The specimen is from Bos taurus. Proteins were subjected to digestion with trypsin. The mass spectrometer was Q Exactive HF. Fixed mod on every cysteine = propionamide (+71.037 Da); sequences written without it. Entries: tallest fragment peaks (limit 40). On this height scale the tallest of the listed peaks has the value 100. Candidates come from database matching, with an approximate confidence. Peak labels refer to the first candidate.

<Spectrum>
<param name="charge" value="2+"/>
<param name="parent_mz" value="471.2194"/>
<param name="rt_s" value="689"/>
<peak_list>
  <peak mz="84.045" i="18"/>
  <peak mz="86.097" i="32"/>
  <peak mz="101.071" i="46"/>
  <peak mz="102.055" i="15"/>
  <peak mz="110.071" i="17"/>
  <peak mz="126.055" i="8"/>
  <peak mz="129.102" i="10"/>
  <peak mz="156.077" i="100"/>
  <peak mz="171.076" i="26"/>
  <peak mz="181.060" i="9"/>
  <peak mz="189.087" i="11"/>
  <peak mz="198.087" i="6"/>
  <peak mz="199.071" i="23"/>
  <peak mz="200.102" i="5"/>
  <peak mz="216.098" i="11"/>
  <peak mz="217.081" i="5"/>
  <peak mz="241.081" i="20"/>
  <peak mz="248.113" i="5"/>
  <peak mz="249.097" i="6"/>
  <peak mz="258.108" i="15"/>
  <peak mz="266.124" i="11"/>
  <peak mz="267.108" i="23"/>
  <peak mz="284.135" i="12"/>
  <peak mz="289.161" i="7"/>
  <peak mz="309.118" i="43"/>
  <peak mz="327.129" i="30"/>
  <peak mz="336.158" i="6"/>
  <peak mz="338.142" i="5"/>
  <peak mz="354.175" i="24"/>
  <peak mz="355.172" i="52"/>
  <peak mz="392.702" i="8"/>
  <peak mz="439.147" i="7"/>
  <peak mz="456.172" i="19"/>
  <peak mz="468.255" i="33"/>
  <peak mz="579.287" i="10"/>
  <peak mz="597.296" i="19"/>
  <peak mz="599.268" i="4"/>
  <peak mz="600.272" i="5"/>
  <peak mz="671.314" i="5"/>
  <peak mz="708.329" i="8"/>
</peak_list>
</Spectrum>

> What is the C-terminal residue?
H, histidine.

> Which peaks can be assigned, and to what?
156.077	y1 +H
284.135	y2 +Q
355.172	y3 +A
468.255	y4 +L
597.296	y5 +E
217.081	b2 +ES
266.124	y2-H2O
267.108	y2-NH3
338.142	y3-NH3
579.287	y5-H2O
708.329	y6-NH3
354.175	y6-H2O++
199.071	b2-H2O
327.129	b3-H2O
456.172	b4-H2O
102.055	a1
189.087	a2
198.087	internal-SQ-H2O
200.102	internal-AQ
216.098	internal-SQ
258.108	internal-QE
84.045	immonium E-H2O
86.097	immonium L/I
101.071	immonium Q
110.071	immonium H

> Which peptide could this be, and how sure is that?
1. ESQELAQH - near certain

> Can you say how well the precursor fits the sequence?
m/z (calc) = 471.2198; error = -0.8 ppm.